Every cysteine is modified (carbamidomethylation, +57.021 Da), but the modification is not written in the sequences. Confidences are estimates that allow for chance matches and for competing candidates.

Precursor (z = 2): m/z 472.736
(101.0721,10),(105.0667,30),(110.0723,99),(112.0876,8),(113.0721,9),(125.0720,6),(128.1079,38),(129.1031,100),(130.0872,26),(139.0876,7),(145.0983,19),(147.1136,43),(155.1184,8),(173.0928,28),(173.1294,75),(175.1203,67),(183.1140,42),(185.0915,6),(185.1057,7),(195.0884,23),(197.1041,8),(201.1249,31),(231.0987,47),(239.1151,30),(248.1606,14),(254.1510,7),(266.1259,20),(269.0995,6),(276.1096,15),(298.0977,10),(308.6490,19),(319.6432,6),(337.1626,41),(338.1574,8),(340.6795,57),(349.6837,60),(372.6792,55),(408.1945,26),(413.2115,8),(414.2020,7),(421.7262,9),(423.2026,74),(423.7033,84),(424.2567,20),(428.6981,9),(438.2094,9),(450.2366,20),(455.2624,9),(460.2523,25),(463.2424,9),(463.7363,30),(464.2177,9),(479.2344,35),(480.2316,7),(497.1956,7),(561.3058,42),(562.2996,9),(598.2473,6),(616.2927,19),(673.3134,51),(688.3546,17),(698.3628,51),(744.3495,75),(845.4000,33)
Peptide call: VTAGHACTK
Chance of being right: 0.99
Mods: only the fixed ones
Formula: C38H65N13O13S
Calculated mass: 943.4546 Da
Matched intensity: 56%
Bonds covered: 8 of 8
Measured neutral mass: 943.457 Da
Residues the ladder does not order: none
Peaks accounted for:
(101.0721,10) "unknown",(105.0667,30) "unknown",(110.0723,99) "Imm-H",(112.0876,8) "unknown",(113.0721,9) "unknown",(125.0720,6) "unknown",(128.1079,38) "unknown",(129.1031,100) "y1-H2O+",(130.0872,26) "y1-NH3+",(139.0876,7) "unknown",(145.0983,19) "internal TA-CO",(147.1136,43) "y1+",(155.1184,8) "unknown",(173.0928,28) "internal TA",(173.1294,75) "a2+",(175.1203,67) "unknown",(183.1140,42) "b2-H2O+",(185.0915,6) "unknown",(185.1057,7) "unknown",(195.0884,23) "internal GH",(197.1041,8) "unknown",(201.1249,31) "b2+",(231.0987,47) "unknown",(239.1151,30) "unknown",(248.1606,14) "y2+",(254.1510,7) "b3-H2O+",(266.1259,20) "internal AGH",(269.0995,6) "unknown",(276.1096,15) "unknown",(298.0977,10) "unknown",(308.6490,19) "y5++",(319.6432,6) "unknown",(337.1626,41) "y6++",(338.1574,8) "unknown",(340.6795,57) "unknown",(349.6837,60) "unknown",(372.6792,55) "y7++",(408.1945,26) "y3+",(413.2115,8) "unknown",(414.2020,7) "y8-H2O++",(421.7262,9) "unknown",(423.2026,74) "y8++",(423.7033,84) "unknown",(424.2567,20) "unknown",(428.6981,9) "unknown",(438.2094,9) "unknown",(450.2366,20) "unknown",(455.2624,9) "unknown",(460.2523,25) "unknown",(463.2424,9) "unknown",(463.7363,30) "prec-H2O++",(464.2177,9) "unknown",(479.2344,35) "y4+",(480.2316,7) "unknown",(497.1956,7) "unknown",(561.3058,42) "unknown",(562.2996,9) "unknown",(598.2473,6) "unknown",(616.2927,19) "y5+",(673.3134,51) "y6+",(688.3546,17) "unknown",(698.3628,51) "unknown",(744.3495,75) "y7+",(845.4000,33) "y8+"

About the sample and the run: The material is from Homo sapiens. Conditions of this sample: method: Q Exactive, LC-MS/MS. Fragmentation = HCD.